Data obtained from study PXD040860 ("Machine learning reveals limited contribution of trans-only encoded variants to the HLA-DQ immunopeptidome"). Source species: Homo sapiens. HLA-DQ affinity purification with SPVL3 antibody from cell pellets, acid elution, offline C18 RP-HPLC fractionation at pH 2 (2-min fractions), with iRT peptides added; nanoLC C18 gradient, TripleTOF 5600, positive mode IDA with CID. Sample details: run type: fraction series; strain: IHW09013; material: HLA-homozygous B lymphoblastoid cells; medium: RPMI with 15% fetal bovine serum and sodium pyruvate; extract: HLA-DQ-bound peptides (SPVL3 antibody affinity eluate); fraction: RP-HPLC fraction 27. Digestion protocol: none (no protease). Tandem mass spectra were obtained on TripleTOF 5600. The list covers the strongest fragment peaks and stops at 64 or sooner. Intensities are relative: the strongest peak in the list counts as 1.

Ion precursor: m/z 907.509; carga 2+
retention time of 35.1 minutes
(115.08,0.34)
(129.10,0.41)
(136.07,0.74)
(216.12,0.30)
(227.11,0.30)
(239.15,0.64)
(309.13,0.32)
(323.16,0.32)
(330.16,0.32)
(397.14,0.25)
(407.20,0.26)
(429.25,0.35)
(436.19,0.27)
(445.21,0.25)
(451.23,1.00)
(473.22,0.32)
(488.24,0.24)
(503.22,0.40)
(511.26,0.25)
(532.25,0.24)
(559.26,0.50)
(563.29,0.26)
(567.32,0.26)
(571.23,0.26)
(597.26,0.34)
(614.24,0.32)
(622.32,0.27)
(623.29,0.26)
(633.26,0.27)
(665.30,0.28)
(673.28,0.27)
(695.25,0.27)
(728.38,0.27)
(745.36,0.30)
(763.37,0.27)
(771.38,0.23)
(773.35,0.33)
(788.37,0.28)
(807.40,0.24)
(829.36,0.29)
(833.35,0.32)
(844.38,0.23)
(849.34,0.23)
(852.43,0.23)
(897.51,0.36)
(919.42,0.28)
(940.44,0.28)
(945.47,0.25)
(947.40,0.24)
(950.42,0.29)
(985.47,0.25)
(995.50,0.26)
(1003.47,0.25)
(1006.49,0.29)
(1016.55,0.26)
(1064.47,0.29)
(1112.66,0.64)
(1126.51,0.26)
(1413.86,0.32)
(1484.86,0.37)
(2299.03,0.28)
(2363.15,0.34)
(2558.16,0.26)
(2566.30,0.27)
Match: DTLASTLSKVREQLGPV
Estimated probability: 90%
Other candidates: none close
Bond coverage: 6 of 16
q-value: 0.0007
Taxon: Bos taurus
What each peak is:
m/z 330.16: b3
m/z 488.24: b5
m/z 771.38: b8-18
m/z 897.51: y8
m/z 1016.55: b10
m/z 1112.66: y10
m/z 1413.86: y13
m/z 1484.86: y14